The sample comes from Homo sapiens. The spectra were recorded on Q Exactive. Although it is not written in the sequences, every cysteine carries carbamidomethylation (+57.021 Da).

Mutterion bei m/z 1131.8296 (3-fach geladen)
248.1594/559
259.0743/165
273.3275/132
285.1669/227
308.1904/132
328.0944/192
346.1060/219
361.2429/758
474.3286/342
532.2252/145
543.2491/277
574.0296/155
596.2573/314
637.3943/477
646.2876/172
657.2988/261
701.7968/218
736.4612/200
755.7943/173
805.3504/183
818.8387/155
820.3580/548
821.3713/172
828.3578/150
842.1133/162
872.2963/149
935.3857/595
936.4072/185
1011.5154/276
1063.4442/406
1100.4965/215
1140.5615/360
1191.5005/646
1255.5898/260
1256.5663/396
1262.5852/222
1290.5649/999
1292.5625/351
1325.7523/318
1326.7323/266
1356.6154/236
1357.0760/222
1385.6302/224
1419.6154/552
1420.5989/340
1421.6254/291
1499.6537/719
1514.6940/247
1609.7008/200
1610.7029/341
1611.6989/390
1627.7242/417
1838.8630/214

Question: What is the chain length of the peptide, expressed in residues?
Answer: 27 residues long.

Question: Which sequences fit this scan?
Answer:
#1 RQEENYDQQVEM[Oxidation]SLQDEDECDVYILTK - 0.99

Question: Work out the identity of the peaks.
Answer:
- 248.1594: y2 +TK
- 361.2429: y3 +L
- 474.3286: y4 +I
- 637.3943: y5 +Y
- 736.4612: y6 +V
- 1011.5154: y8 +CD
- 1140.5615: y9 +E
- 1255.5898: y10 +D
- 1499.6537: y12 +DE
- 1627.7242: y13 +Q
- 285.1669: b2 +RQ
- 543.2491: b4 +EE
- 657.2988: b5 +N
- 820.3580: b6 +Y
- 935.3857: b7 +D
- 1063.4442: b8 +Q
- 532.2252: b8^2
- 1191.5005: b9 +Q
- 596.2573: b9^2
- 1290.5649: b10 +V
- 1419.6154: b11 +E
- 1609.7008: y13-H2O
- 1610.7029: y13-NH3
- 805.3504: y13-H2O^2
- 701.7968: b11-NH3^2
- 818.8387: b13-NH3^2
- 1262.5852: a10
- 821.3713: b6 13C
- 1420.5989: b11 13C
- 1421.6254: b11 13C2
- 1611.6989: y13-NH3 13C

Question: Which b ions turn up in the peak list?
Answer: b2, b4, b5, b6, b7, b8, b9, b10 and b11.

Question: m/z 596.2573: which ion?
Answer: The signal at m/z 596.2573 corresponds to b9^2, namely the first 9 residues (RQEENYDQQ), charge 2+.